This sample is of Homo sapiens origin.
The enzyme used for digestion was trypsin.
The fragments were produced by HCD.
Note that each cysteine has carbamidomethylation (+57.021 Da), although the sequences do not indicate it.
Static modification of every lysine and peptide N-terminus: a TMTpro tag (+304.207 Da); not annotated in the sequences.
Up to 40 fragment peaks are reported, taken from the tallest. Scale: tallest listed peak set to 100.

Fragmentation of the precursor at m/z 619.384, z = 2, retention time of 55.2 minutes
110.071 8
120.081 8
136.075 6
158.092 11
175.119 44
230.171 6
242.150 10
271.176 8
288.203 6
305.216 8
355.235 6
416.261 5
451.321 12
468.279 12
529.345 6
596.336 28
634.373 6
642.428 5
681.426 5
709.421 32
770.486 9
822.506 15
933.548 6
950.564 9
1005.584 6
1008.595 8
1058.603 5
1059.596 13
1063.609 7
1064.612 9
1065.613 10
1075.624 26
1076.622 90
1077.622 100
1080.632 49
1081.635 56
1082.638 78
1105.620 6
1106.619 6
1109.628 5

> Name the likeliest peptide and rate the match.
YQLLQLR (very high, 99%)

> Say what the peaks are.
175.119 is y1+; 288.203 is y2+; 416.261 is y3+; 529.345 is y4+; 642.428 is y5+; 770.486 is y6+; 468.279 is b1+; 596.336 is b2+; 709.421 is b3+; 822.506 is b4+; 950.564 is b5+; 158.092 is y1-NH3+; 271.176 is y2-NH3+; 681.426 is a3+; 355.235 is int QLL; 136.075 is imm Y; 305.216 is intact tag

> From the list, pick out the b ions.
b1, b2, b3, b4 and b5.

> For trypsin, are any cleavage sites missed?
There are none.